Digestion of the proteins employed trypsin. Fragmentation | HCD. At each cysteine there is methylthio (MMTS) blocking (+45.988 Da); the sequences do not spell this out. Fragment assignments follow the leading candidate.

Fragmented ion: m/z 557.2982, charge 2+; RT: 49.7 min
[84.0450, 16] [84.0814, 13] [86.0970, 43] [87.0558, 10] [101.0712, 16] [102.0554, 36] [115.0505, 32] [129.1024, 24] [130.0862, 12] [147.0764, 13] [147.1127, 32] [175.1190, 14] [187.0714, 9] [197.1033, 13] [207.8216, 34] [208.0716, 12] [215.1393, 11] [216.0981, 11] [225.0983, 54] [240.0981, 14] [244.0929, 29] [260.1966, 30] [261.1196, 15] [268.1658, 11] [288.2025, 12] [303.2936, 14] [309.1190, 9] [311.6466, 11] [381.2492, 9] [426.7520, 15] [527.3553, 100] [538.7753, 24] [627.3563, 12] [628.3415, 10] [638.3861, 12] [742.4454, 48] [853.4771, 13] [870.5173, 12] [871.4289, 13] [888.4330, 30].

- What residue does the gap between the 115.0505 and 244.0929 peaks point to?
  The distance between the peaks is 129.0424, which fits the residue mass of glutamate (E), 129.0426.

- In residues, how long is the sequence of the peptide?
  11 amino acid residues.

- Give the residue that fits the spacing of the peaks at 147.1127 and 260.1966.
  Observed 113.0839, residue mass 113.0841, matched to leucine or isoleucine (L/I).

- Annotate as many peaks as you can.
  84.0450 = Imm-E-H2O, 84.0814 = Imm-K-NH3, 86.0970 = Imm-L/I, 87.0558 = a2, 101.0712 = Imm-Q, 102.0554 = Imm-E, 115.0505 = b2, 129.1024 = y1-H2O, 130.0862 = y1-NH3, 147.1127 = y1, 187.0714 = int. GE, 216.0981 = a3, 244.0929 = b3, 260.1966 = y2, 268.1658 = int. PGL, 381.2492 = int. PGLL, 426.7520 = y8-H2O++, 527.3553 = y5, 638.3861 = y6-NH3, 742.4454 = y7, 853.4771 = y8-NH3

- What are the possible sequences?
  {"GGEQSQPGLLK": "almost certain"}

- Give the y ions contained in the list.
  y1, y2, y5 and y7.

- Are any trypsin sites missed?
  Zero missed sites.